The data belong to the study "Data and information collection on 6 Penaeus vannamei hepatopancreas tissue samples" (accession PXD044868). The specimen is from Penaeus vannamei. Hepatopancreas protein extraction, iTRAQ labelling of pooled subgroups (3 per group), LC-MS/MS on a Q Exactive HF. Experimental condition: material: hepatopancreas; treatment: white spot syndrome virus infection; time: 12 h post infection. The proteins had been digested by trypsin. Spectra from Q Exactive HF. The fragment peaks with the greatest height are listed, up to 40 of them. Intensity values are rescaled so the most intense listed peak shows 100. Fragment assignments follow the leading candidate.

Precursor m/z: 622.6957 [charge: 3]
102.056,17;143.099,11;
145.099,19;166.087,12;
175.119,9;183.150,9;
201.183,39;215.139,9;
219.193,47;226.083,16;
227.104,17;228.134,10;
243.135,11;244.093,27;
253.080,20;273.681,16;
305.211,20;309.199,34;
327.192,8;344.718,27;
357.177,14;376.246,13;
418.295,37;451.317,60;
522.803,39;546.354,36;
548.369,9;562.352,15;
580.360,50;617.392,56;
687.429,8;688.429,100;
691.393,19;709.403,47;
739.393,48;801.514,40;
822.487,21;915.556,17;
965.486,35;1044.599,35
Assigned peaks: y1 451.317, y2 580.360, y3 709.403, y4 822.487, b1 418.295, b2 546.354, b3 617.392, b4 688.429, b5 801.514, b6 915.556, b7 1044.599, y2-H2O 562.352, y3-H2O 691.393, internal-EL-CO 215.139, internal-NE-H2O 226.083, internal-IN 228.134, internal-EL 243.135, internal-NE 244.093, internal-INE 357.177, E immonium 102.056, cleaved tag 305.211
Assignment: [iTRAQ8plex]-LQAAINELEEK[iTRAQ8plex], probability 99%
PTMs: an iTRAQ 8-plex tag on the N-terminus and an iTRAQ 8-plex tag on K11
Formula: C68[13C]14H140N20[15N]2O26
Precursor mass error: -3.6 ppm
Explained intensity: 61%
Backbone bonds with an ion: 10 of 10
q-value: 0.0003
Organism: Penaeus vannamei
Precursor neutral mass: 1865.065 Da